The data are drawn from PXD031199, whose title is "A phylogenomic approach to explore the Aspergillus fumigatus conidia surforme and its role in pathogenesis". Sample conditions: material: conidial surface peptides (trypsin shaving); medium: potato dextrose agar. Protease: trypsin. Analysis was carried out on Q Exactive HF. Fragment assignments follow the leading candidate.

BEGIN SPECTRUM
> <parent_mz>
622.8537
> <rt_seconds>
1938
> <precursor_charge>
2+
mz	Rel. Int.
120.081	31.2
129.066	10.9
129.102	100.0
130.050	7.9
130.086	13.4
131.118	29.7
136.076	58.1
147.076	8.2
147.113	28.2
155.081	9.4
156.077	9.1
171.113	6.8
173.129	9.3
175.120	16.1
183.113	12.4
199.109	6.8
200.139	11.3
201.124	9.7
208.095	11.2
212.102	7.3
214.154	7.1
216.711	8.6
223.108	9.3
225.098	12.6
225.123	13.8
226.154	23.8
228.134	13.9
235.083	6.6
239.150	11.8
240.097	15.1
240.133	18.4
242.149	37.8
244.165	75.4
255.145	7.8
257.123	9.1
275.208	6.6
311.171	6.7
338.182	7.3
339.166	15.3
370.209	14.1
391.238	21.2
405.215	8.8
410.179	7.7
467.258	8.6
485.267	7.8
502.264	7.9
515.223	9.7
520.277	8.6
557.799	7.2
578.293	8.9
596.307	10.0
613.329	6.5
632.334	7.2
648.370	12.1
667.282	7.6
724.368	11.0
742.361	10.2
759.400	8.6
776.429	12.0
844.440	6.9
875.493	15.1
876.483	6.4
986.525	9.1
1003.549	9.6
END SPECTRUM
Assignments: 147.113 is y1 | 244.165 is y2 | 391.238 is y3 | 520.277 is y4 | 648.370 is y5 | 776.429 is y6 | 875.493 is y7 | 1003.549 is y8 | 242.149 is b2 | 370.209 is b3 | 129.102 is y1-H2O | 130.086 is y1-NH3 | 226.154 is y2-H2O | 502.264 is y4-H2O | 759.400 is y6-NH3 | 986.525 is y8-NH3 | 557.799 is y9-NH3^2 | 225.123 is b2-NH3 | 214.154 is a2 | 405.215 is int KEF | 485.267 is int VQKE | 120.081 is immonium F
Peptide call: IQQVQKEFPK [0.99]
Mods: none
Theoretical neutral mass: 1243.6925 Da
Mass error: +0.3 ppm
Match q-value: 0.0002
Observed mass: 1243.693 Da
Residues whose order the peaks leave open: I1-Q2